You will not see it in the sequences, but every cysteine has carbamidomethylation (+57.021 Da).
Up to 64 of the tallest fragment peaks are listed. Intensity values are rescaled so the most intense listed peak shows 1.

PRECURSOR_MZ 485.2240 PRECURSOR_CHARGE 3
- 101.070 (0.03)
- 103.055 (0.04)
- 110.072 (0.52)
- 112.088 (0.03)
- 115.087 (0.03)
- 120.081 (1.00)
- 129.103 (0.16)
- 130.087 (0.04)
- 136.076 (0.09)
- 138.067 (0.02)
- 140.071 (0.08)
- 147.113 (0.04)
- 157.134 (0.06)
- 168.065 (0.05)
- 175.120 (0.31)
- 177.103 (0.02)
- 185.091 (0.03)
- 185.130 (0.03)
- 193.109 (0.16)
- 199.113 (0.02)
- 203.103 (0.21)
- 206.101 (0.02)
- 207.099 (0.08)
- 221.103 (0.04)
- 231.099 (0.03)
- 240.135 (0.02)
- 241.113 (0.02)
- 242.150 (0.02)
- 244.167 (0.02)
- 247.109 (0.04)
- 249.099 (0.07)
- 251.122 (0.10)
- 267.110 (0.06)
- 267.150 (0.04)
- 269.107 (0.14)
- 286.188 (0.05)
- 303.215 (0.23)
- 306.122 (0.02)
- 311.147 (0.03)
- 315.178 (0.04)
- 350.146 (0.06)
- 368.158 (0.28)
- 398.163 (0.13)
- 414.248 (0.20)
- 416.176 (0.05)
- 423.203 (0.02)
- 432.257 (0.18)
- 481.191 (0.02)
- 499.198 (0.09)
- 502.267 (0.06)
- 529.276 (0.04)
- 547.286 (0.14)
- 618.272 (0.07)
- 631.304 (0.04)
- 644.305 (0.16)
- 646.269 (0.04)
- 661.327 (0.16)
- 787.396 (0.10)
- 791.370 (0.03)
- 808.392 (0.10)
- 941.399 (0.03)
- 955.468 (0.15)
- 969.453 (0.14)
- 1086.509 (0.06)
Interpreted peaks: y1 +R = 175.120, y2 +K = 303.215, y3 +E = 432.257, y4 +D = 547.286, y5 +N = 661.327, y6 +F = 808.392, y7 +F = 955.468, y8 +M = 1086.509, b2 +TE = 231.099, b3 +H = 368.158, b4 +M = 499.198, b5 +F = 646.269, y2-17 = 286.188, y3-18 = 414.248, y4-18 = 529.276, y5-17 = 644.305, y6-17 = 791.370, b3-18 = 350.146, b4-18 = 481.191, a2 = 203.103, a5 = 618.272, int(HM-28) = 241.113, int(EH-18) = 249.099, int(EH) = 267.110, int(HM) = 269.107, int(HMF) = 416.176, H immonium = 110.072, R-17 immonium = 112.088, F immonium = 120.081
Proposed sequence: TEHMFFNDEKR - 0.99
Calculated mass: 1452.6456 Da
Intensity explained: 70%
Cleavages seen: 9 of 10
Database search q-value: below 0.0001
From protein: Pyruvate, phosphate dikinase (HMPREF9195_01459, A0AA87NQM2)
Protein positions: 578-588
Neutral mass: 1452.650 Da

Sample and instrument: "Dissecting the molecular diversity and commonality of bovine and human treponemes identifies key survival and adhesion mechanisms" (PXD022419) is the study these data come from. The sample: material: cell pellet. Protease used: trypsin. MS instrument: Q Exactive.